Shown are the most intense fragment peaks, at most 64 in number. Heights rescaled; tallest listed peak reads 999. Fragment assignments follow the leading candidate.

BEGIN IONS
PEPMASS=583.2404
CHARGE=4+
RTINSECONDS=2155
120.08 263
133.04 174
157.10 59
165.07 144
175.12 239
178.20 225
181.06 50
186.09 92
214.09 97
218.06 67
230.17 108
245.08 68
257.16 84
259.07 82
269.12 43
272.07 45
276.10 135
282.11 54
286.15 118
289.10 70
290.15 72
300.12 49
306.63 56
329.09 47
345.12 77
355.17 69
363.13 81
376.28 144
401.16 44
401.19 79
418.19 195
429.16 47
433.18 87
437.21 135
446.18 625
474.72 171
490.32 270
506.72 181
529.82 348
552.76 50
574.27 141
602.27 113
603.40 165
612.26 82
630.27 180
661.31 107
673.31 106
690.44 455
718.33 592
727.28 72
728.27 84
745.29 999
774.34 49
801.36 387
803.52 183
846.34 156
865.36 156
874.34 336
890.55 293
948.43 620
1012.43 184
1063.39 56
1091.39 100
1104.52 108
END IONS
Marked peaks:
y1	175.12
y2	290.15
y3	437.21
y4	574.27
y5	661.31
y6	718.33
y7	865.36
y7^2+	433.18
y8	1012.43
y8^2+	506.72
b2	286.15
b3	446.18
b5	630.27
b6	745.29
b7	874.34
b9	1091.39
y7-CH4SO	801.36
y7-CH4SO^2+	401.19
y8-CH4SO	948.43
y8-CH4SO^2+	474.72
y10-CH4SO	1104.52
b2-NH3	269.12
b3-NH3	429.16
b5-H2O	612.26
b5-H2O^2+	306.63
b6-H2O	727.28
b6-NH3	728.27
a3	418.19
a5	602.27
a7	846.34
a9	1063.39
internal GV	157.10
internal GAG	186.09
internal C[Carbamidomethyl]G	218.06
internal DE	245.08
internal PSD-H2O	282.11
internal C[Carbamidomethyl]GA	289.10
internal PSD	300.12
internal C[Carbamidomethyl]PS	345.12
F immonium	120.08
C(cam) immonium	133.04
Best match: REC[Carbamidomethyl]PSDEC[Carbamidomethyl]GAGVFM[Oxidation]GSHFDR (very high)
PTMs: carbamidomethylation on C3, carbamidomethylation on C8 and oxidation on M14
Precursor mass error: +0.6 ppm
Bond coverage: 14 of 19
Taxon: Mus musculus
Order taken from the database: R1-E2, P4-S5, C8-G9, A10-V12

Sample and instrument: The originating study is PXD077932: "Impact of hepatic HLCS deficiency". The sample derives from Mus musculus. Recorded for this sample: run type: fraction series; material: liver; genotype: Hlcs floxed; time: 24 h fasted; tmt mix: eGFP-injected control and iCre-injected Hlcs liver knockout; fraction: 18. Proteins were proteolysed with trypsin. Acquisition details: instrument Orbitrap Fusion Lumos, fragmentation HCD.